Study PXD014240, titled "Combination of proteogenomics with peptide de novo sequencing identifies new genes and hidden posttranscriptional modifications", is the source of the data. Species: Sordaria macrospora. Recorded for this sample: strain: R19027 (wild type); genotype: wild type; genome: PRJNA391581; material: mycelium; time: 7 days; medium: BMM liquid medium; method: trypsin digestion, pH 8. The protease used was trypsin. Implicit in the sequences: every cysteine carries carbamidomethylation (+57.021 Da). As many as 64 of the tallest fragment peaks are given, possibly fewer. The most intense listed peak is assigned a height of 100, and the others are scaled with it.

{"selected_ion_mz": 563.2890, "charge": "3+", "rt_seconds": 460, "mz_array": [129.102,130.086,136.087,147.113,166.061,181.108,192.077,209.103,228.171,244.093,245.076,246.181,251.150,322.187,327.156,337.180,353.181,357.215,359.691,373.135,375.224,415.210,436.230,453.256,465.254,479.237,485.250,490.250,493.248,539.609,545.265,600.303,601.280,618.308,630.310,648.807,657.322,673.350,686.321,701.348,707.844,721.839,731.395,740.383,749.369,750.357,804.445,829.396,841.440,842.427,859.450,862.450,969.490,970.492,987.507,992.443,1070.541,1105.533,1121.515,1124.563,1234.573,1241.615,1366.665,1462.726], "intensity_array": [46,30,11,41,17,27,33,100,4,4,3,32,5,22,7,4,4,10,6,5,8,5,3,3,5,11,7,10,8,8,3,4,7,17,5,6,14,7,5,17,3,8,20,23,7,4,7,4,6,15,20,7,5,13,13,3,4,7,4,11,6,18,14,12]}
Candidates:
1) AHLNQHQQLQDEVK - 0.99
Elemental formula: C71H114N24O24
Monoisotopic mass: 1686.8438 Da
Intensity explained: 79%
Bond coverage: 13 of 13
Protein match: Amidase domain-containing protein (SMACR_06652, A0A8S8ZT50)
Organism: Sordaria macrospora
Residues the ladder does not order: none
What each peak is:
y1-H2O: 129.10
y1-NH3: 130.09
y1: 147.11
a2: 181.11
b2: 209.10
y2-H2O: 228.17
int QD: 244.09
int DE: 245.08
y2: 246.18
int HL: 251.15
b3: 322.19
y3-H2O: 357.22
int QDE: 373.14
y3: 375.22
b7++: 415.21
b4: 436.23
b8++: 479.24
y8-H2O++: 485.25
y4: 490.25
int HLNQ: 493.25
y13+++: 539.61
y5-H2O: 600.30
y5-NH3: 601.28
y5: 618.31
b11-NH3++: 648.81
b11++: 657.32
a6: 673.35
b6: 701.35
b12++: 721.84
y6: 731.40
y12++: 740.38
b7: 829.40
y7-H2O: 841.44
y7-NH3: 842.43
y7: 859.45
y8-H2O: 969.49
y8-NH3: 970.49
y8: 987.51
b9: 1070.54
y9: 1124.56
y11: 1366.67
y12-NH3: 1462.73